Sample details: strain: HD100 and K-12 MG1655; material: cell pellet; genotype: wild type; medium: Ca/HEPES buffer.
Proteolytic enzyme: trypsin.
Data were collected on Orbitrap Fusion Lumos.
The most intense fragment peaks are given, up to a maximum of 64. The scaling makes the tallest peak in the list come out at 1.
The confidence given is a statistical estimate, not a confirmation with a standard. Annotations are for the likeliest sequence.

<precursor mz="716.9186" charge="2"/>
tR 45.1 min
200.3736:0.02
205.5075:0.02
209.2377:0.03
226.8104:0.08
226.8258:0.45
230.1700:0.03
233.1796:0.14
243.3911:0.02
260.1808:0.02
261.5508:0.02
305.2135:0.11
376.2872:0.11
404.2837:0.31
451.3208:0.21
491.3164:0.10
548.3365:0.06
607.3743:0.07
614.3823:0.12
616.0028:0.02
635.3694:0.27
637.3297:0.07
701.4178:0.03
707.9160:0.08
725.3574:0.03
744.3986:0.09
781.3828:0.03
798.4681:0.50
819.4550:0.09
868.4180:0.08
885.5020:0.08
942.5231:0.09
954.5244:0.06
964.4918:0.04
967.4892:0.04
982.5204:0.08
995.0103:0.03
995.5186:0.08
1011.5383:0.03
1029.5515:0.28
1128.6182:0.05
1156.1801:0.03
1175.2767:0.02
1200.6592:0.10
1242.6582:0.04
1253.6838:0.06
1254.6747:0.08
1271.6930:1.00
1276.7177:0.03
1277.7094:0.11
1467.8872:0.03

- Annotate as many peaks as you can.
  y1 +K[+304.2071] 451.3208 | y2 +Y 614.3823 | y3 +S 701.4178 | y4 +P 798.4681 | y5 +S 885.5020 | y6 +G 942.5231 | y7 +S 1029.5515 | b1 +[+304.2071]-V 404.2837 | b2 +S 491.3164 | b3 +G 548.3365 | b4 +S 635.3694 | b6 +PS 819.4550 | b7 +Y 982.5204 | y7-H2O 1011.5383 | a1 376.2872 | a4 607.3743 | a7 954.5244 | precursor-H2O++ 707.9160 | whole tag 305.2135

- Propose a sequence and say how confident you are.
  [+304.2071]-VSGSPSYK[+304.2071]
Estimated probability: 0.99